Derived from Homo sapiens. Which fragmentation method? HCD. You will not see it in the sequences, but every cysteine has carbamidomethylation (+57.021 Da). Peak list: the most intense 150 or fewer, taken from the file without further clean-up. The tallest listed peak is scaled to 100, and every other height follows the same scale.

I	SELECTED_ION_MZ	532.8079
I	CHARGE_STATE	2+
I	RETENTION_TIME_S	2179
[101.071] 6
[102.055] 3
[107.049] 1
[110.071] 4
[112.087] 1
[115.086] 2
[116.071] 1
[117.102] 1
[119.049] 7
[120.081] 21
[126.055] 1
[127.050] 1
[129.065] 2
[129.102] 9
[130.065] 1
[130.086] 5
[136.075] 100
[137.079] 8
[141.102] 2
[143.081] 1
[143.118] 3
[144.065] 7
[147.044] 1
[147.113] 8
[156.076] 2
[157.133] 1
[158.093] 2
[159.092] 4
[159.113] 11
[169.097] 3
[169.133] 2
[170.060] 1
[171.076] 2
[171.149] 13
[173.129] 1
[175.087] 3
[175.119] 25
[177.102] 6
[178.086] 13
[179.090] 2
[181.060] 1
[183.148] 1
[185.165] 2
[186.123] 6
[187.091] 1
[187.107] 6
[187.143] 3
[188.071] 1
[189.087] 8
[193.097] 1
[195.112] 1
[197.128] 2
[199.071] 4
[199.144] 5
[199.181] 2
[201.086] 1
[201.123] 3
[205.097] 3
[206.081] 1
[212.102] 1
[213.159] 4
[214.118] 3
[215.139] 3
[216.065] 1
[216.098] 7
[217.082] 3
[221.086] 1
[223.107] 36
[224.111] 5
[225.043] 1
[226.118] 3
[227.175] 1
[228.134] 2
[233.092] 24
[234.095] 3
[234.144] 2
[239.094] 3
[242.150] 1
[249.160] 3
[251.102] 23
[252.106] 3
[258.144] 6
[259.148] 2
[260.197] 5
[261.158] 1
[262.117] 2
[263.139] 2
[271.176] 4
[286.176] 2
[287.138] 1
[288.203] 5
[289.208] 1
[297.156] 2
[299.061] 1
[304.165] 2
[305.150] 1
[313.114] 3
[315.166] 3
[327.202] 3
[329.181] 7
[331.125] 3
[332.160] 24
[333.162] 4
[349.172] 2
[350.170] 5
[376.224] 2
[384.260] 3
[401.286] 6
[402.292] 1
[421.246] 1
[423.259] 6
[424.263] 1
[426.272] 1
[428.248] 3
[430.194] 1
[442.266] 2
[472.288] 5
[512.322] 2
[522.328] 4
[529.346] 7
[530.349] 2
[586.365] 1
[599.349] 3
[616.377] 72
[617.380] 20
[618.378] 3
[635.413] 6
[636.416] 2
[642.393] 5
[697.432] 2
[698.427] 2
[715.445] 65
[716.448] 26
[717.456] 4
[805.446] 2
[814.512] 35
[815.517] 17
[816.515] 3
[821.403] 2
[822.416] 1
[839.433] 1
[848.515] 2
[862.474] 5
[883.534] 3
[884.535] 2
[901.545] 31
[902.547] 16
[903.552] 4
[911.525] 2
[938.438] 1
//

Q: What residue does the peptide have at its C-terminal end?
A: Residue: arginine (R).

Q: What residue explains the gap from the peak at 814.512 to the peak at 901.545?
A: gap=87.033; residue=serine (S); residue mass=87.032

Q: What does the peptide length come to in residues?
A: 9 residues in total.

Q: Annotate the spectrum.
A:
136.08	Y immonium
616.38	y5
715.45	y6
223.11	a2
814.51	y7
901.55	y8
716.45	y6 iso1
175.12	y1
332.16	b3-H2O
233.09	b2-H2O
251.10	b2
617.38	y5 iso1
815.52	y7 iso1
902.55	y8 iso1
171.15	internal VV-CO
159.11	internal SV-CO
137.08	Y immonium iso1
216.10	internal SQ
329.18	internal SQL
529.35	y4
187.11	internal SV
101.07	Q immonium
401.29	y3
288.20	y2
350.17	b3
199.14	internal VV
224.11	a2 iso1
271.18	y2-NH3
333.16	b3-H2O iso1
717.46	y6 iso2
903.55	y8 iso2
252.11	b2 iso1
428.25	internal VSQL
315.17	internal VSQ
618.38	y5 iso2
384.26	y3-NH3
599.35	y5-NH3
883.53	y8-H2O
234.10	b2-H2O iso1
816.52	y7 iso2
169.10	internal SV-H2O
158.09	y1-NH3
697.43	y6-H2O
530.35	y4 iso1
199.18	internal LI-CO
297.16	internal VSQ-H2O
286.18	internal SVV
884.54	y8-H2O iso1
512.32	y4-NH3
442.27	y8-H2O++
112.09	R-NH3 immonium
402.29	y3 iso1
242.15	internal QL
227.18	internal LI
289.21	y2 iso1

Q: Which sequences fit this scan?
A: YSVVSQLIR
Chance of being right: 0.99

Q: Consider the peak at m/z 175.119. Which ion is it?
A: mz=175.119; ion=y1; description=the last residue (R), charge 1+

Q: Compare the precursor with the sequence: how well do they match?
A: Compared with the calculated m/z (532.8086), the error amounts to -1.3 ppm.

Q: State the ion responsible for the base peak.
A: The peak at m/z 136.075 is Y immonium: the immonium ion of tyrosine.

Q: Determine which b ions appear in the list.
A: b2 and b3.